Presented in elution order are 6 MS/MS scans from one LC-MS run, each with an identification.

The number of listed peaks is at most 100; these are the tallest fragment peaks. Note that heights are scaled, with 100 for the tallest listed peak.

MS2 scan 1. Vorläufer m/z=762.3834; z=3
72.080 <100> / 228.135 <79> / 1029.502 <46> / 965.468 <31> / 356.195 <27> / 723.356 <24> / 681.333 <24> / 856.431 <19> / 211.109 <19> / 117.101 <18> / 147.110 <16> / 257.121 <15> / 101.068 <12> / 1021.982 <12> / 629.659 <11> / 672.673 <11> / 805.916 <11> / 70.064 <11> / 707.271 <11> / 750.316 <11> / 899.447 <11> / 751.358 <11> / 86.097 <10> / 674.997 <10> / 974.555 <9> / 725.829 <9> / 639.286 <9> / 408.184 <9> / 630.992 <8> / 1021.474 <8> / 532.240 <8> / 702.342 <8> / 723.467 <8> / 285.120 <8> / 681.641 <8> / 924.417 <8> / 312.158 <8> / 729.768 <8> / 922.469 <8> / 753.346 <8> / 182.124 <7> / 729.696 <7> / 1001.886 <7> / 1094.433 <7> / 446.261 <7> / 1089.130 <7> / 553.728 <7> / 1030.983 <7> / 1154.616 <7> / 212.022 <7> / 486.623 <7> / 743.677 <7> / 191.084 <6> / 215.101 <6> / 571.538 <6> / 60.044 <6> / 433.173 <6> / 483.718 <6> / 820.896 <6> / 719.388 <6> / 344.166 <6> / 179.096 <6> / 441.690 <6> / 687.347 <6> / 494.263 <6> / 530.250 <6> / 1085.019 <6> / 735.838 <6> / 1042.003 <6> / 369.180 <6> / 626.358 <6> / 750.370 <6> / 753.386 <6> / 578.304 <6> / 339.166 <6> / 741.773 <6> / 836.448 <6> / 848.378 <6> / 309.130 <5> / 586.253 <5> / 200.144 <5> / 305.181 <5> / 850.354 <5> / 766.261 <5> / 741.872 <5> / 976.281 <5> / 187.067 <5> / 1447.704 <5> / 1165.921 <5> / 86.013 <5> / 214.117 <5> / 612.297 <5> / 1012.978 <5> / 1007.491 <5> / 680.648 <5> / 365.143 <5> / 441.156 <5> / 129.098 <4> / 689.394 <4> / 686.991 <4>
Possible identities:
#1 VQQSMTQYVNVFREEEGLK - probable
Bonds covered: 6 of 18
Protein's organism: Haloferax mediterranei
Marked peaks: 60.044: immonium S, 72.080: immonium V, 86.097: immonium L/I, 211.109: b(2)-NH3, 228.135: b(2), 339.166: b(3)-NH3, 344.166: y(6)-NH3^2, 356.195: b(3), 446.261: y(4), 741.872: y(12)^2, 805.916: y(13)^2, 856.431: y(14)^2, 965.468: y(16)^2, 1029.502: y(17)^2, 1085.019: y(18)-NH3^2

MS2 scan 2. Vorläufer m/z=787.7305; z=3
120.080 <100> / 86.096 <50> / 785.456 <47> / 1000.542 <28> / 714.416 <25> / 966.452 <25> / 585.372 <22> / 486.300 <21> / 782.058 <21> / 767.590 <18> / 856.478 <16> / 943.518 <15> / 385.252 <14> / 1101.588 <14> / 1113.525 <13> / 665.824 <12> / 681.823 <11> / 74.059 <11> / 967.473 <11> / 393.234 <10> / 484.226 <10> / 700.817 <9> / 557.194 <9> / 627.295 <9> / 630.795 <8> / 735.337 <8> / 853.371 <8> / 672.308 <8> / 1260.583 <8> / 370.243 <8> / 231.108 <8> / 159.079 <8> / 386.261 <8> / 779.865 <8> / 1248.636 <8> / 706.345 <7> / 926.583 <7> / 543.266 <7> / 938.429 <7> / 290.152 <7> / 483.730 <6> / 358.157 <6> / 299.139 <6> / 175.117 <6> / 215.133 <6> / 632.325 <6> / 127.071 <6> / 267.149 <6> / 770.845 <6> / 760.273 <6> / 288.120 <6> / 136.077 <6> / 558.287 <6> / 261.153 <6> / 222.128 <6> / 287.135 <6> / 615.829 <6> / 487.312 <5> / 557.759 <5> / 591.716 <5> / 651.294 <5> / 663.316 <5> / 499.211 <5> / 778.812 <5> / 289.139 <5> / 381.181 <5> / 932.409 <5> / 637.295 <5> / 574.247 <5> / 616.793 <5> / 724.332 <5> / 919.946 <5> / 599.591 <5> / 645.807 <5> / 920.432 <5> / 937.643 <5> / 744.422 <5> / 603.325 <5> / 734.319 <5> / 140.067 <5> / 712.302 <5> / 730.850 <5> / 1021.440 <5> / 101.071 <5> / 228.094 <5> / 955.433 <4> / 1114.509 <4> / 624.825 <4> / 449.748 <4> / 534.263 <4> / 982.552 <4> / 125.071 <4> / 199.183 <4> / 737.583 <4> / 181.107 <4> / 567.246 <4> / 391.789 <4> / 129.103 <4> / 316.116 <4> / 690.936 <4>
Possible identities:
#1 GELHTADELFFTGSAAEVTPIR - confident
Bonds covered: 14 of 21
Protein's organism: Haloferax mediterranei
Marked peaks: 74.059: immonium T, 86.096: immonium L/I, 120.080: immonium F, 159.079: a(2), 175.117: y(1), 287.135: internal GSAA, 288.120: internal TAD, 316.116: internal ADE, 358.157: internal DEL, 385.252: y(3), 393.234: y(7)^2, 483.730: b(9)^2, 486.300: y(4), 585.372: y(5), 615.829: y(12)-H2O^2, 624.825: y(12)^2, 630.795: b(11)^2, 672.308: b(12)-H2O^2, 700.817: b(13)-H2O^2, 714.416: y(6), 724.332: b(7), 779.865: b(15)-H2O^2, 782.058: prec-NH3^3, 785.456: y(7), 853.371: b(8), 856.478: y(8), 938.429: b(18)^2, 943.518: y(9), 966.452: b(9), 1000.542: y(10), 1101.588: y(11), 1113.525: b(10), 1248.636: y(12), 1260.583: b(11)

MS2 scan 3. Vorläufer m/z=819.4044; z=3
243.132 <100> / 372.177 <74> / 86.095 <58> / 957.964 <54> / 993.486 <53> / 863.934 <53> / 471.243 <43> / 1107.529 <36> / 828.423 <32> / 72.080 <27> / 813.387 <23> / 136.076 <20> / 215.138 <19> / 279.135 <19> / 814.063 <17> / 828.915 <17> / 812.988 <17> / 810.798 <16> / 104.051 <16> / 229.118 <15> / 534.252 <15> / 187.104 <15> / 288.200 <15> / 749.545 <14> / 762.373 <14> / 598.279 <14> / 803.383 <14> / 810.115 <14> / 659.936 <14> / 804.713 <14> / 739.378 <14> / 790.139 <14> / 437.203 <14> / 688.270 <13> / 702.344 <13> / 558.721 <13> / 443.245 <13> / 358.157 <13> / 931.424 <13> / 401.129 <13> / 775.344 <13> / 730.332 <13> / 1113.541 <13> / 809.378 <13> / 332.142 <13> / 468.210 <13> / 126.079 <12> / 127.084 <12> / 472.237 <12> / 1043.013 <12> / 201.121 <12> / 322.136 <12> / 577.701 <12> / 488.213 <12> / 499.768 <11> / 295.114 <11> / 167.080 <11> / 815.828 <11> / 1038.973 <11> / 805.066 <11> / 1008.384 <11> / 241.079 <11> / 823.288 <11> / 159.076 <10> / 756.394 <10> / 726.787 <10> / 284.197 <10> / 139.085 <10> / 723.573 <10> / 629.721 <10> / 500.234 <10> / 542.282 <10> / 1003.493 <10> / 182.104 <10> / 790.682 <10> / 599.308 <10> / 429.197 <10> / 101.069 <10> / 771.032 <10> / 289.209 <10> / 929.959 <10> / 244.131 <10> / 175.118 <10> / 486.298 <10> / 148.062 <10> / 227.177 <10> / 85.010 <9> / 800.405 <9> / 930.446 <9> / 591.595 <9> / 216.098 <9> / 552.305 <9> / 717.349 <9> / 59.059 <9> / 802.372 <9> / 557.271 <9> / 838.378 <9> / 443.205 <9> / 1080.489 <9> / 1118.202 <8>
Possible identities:
#1 LEEVAGMAGSGDLIHLTLDEETR - confident
Bonds covered: 12 of 22
Protein's organism: Haloferax mediterranei
Marked peaks: 72.080: immonium V, 86.095: immonium L/I, 104.051: immonium M, 175.118: y(1), 215.138: a(2), 216.098: internal AGS, 227.177: internal LI, 229.118: internal EV, 243.132: b(2), 372.177: b(3), 429.197: internal EEVA, 471.243: b(4), 534.252: y(4), 542.282: b(5), 557.271: y(9)^2, 599.308: b(6), 702.344: a(7), 730.332: b(7), 756.394: y(13)^2, 762.373: y(6), 813.387: prec-H2O^3, 828.423: y(15)^2, 863.934: y(16)^2, 957.964: y(18)^2, 993.486: y(19)^2, 1043.013: y(20)^2, 1107.529: y(21)^2, 1113.541: y(9)

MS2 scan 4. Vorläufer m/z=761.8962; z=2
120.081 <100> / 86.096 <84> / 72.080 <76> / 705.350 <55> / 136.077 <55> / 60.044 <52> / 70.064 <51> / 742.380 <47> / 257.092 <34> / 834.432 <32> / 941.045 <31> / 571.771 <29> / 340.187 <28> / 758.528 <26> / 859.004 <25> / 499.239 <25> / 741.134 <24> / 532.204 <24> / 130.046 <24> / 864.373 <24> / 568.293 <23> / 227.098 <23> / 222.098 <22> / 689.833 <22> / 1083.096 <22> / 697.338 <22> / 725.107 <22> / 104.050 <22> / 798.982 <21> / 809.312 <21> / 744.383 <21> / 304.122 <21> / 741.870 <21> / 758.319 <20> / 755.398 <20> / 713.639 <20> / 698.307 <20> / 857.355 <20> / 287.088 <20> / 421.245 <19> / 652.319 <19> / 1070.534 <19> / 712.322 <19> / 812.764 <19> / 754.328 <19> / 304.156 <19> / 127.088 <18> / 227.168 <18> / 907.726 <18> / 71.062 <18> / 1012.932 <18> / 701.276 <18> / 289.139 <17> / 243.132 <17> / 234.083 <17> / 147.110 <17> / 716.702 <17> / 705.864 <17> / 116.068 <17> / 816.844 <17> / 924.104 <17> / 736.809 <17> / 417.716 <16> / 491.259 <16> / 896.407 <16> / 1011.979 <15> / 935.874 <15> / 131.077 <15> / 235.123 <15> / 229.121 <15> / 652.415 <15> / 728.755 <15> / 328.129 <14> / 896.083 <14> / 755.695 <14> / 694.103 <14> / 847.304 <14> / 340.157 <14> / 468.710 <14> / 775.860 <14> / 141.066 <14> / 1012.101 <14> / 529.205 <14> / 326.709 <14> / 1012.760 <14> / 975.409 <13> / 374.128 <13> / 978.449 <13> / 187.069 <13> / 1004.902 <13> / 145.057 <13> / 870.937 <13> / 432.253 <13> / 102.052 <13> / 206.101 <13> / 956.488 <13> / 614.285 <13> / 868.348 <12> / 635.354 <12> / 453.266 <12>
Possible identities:
#1 LPELDNVASYVFR - probable
Bonds covered: 6 of 12
Protein's organism: Haloferax mediterranei
Marked peaks: 60.044: immonium S, 70.064: immonium P, 72.080: immonium V, 86.096: immonium L/I, 120.081: immonium F, 136.077: immonium Y, 340.187: b(3), 421.245: y(3), 453.266: b(4), 568.293: b(5), 705.350: y(12)^2, 742.380: y(6), 834.432: b(8)-H2O, 1070.534: y(9)

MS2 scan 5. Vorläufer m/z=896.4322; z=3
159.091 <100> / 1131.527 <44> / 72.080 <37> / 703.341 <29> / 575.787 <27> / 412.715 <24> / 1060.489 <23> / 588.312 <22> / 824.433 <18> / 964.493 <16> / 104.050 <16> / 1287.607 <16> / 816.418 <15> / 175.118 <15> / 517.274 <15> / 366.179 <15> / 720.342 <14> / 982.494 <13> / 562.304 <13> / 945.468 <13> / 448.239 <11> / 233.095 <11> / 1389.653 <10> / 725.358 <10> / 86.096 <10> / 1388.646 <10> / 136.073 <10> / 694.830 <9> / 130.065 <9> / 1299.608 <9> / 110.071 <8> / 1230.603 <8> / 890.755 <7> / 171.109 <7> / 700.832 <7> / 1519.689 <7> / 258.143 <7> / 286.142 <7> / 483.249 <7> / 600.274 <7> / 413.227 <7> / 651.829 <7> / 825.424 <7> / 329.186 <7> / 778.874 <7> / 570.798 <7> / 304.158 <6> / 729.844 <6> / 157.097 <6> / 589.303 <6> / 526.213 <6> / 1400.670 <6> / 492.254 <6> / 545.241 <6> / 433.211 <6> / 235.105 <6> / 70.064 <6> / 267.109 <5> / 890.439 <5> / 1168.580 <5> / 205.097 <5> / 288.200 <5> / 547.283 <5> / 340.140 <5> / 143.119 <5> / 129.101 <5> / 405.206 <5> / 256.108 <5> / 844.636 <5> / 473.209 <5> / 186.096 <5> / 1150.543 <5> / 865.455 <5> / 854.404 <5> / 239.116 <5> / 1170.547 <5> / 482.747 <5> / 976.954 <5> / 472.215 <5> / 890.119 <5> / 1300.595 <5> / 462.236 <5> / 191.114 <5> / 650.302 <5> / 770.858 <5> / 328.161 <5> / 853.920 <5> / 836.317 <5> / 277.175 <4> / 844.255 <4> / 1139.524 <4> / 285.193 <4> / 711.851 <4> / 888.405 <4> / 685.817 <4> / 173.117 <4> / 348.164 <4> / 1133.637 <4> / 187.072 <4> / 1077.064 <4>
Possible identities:
#1 HEVPVYVASWMTGVADELDANVER - confident
Bonds covered: 20 of 23
Marked peaks: 70.064: immonium P, 72.080: immonium V, 86.096: immonium L/I, 104.050: immonium M, 110.071: immonium H, 129.101: internal GV-CO, 157.097: internal GV, 159.091: immonium W, 175.118: y(1), 187.072: internal AD, 233.095: internal MT, 239.116: a(2), 258.143: internal VAS, 267.109: b(2), 286.142: y(5)-NH3^2, 304.158: y(2), 348.164: b(3)-H2O, 366.179: b(3), 412.715: b(7)^2, 448.239: b(8)^2, 482.747: b(9)-H2O^2, 517.274: y(4), 562.304: b(5), 575.787: b(10)-H2O^2, 588.312: y(5), 650.302: b(11)^2, 694.830: y(13)^2, 700.832: b(12)^2, 703.341: y(6), 720.342: b(13)-H2O^2, 725.358: b(6), 778.874: b(14)^2, 816.418: y(7), 824.433: b(7), 888.405: y(16)-NH3^2, 890.439: prec-H2O^3, 890.755: prec-NH3^3, 945.468: y(8), 964.493: b(9)-H2O, 982.494: b(9), 1060.489: y(9), 1131.527: y(10), 1168.580: b(10), 1230.603: y(11), 1287.607: y(12), 1299.608: b(11), 1388.646: y(13), 1389.653: y(13) 13C, 1400.670: b(12), 1519.689: y(14)

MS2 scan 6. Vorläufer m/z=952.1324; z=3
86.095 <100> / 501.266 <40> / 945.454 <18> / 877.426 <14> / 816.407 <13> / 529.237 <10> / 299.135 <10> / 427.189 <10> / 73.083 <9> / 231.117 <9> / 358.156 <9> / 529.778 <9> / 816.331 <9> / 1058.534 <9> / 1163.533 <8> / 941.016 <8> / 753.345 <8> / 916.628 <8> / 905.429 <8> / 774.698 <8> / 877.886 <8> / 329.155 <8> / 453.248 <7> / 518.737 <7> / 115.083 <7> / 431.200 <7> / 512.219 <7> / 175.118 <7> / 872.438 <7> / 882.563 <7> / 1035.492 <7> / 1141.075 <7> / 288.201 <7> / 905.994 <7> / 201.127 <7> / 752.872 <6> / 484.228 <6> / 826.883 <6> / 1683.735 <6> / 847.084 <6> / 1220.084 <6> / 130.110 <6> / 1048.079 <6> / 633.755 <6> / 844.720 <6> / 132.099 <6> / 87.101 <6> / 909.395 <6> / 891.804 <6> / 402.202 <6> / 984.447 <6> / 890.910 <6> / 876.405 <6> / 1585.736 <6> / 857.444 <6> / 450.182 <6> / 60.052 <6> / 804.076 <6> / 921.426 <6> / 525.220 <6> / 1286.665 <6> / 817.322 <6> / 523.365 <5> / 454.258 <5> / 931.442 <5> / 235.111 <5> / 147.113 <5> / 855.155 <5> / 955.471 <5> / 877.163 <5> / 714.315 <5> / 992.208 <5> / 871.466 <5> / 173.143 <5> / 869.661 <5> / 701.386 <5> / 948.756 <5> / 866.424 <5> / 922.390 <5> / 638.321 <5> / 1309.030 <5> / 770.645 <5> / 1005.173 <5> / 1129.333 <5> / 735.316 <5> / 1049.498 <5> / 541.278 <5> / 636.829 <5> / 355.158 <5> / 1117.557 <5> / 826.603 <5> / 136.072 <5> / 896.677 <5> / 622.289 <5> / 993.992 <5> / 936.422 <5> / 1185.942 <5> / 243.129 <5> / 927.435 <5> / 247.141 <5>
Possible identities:
#1 VMPNSPELDLDDLEDLLEDSLPEGAK - probable
Bonds covered: 11 of 25
Protein's organism: Haloferax mediterranei
Marked peaks: 86.095: immonium L/I, 147.113: y(1), 201.127: y(2)-NH3, 231.117: b(2), 299.135: internal PNS, 501.266: y(5), 512.219: b(5)-NH3, 529.237: b(5), 529.778: y(10)^2, 701.386: y(7), 816.407: y(8), 927.435: y(9)-H2O, 945.454: y(9), 993.992: y(18)^2, 1058.534: y(10), 1286.665: y(12), 1683.735: b(15)

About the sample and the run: The sample originates from Haloferax mediterranei ATCC 33500. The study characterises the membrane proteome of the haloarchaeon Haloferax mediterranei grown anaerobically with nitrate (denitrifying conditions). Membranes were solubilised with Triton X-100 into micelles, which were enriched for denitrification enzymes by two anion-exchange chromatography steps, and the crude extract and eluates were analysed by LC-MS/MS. Experimental condition: strain: R-4 (ATCC 33500); material: membrane fraction (detergent micelles); genotype: wild type; treatment: anaerobic with 50 mM nitrate (denitrifying); time: 6 days anaerobic incubation; medium: 20% salt water with 0.5% yeast extract; extract: Triton X-100 solubilised membrane proteins; method: reversed-phase peptide LC, positive ESI QTOF, Auto MS/MS. Digestion was done with trypsin. Ion dissociation was performed by CID.